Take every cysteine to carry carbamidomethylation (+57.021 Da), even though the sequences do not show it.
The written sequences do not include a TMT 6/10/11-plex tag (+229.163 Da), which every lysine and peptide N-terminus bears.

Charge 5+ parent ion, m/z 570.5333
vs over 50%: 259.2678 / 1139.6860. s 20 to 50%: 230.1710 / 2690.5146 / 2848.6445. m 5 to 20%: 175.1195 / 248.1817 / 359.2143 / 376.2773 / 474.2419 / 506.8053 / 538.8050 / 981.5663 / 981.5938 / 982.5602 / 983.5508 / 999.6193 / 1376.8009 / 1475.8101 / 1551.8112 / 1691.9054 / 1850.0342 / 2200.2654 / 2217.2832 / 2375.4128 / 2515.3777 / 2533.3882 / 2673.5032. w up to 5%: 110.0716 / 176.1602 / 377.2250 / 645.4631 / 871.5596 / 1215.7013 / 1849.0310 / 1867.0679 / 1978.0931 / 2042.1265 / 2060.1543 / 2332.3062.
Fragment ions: {"2848.6445": "prec+", "230.1710": "intact tag", "999.6193": "y6+", "2375.4128": "y14+", "1850.0342": "b10+", "474.2419": "b2+", "1475.8101": "y10+", "175.1195": "y1+", "359.2143": "b1+", "1978.0931": "b11+", "871.5596": "y5+", "1215.7013": "y8+", "645.4631": "y3+"}
Candidate sequences:
- EN(deam)QGKKPYTDQPEIKR - confident
Modifications: deamidation on N2 | Formula: C115[13C]16H214N28[15N]4O37 | Precursor mass error: +1.2 ppm | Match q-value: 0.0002

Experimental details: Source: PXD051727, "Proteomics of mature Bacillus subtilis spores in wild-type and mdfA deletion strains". This sample is of Bacillus subtilis PY79 origin. Sample conditions: strain: PY79; material: mature spores; extract: high pH reversed-phase peptide fraction; fraction: 4. The proteins underwent trypsin digestion. The spectra were recorded on Orbitrap Fusion.